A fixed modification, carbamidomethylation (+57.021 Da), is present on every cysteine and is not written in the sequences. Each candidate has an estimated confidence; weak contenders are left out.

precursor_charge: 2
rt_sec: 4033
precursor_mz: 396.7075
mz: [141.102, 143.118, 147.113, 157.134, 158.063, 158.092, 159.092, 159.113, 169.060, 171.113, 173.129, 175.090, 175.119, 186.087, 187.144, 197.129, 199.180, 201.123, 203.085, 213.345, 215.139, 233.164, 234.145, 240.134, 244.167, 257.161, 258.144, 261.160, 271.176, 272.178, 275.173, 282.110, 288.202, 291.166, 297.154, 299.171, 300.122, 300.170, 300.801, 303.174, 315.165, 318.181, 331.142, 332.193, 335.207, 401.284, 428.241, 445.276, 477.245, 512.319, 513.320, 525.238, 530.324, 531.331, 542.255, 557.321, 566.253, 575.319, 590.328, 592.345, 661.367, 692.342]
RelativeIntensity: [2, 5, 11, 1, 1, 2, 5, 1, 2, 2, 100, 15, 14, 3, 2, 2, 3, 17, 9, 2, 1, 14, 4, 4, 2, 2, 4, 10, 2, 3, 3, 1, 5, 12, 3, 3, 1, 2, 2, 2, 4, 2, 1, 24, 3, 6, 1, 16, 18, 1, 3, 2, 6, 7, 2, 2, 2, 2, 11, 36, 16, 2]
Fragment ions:
m/z 147.113: y1 +K
m/z 234.145: y2 +S
m/z 291.166: y3 +G
m/z 477.245: y4 +W
m/z 590.328: y5 +I
m/z 661.367: y6 +A
m/z 203.085: b2 +MA
m/z 175.090: a2
m/z 331.142: int WGS
m/z 159.092: imm. W
Suggested sequence: MAIWGSK (confidence 0.99)
Modifications: none | Theoretical neutral mass: 791.4000 Da | Precursor mass error: +0.6 ppm | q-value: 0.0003 | Measured neutral mass: 791.400 Da

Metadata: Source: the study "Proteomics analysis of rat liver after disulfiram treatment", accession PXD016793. The sample material stems from Rattus norvegicus. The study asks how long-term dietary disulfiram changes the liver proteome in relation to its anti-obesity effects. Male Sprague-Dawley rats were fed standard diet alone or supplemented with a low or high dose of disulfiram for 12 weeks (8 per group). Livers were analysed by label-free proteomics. Conditions of this sample: strain: Sprague-Dawley; material: liver; treatment: disulfiram; dose: 100 mg/kg body weight; medium: standard diet; time: 12 weeks. Cleaved with trypsin. Acquisition details: instrument Q Exactive, fragmentation HCD.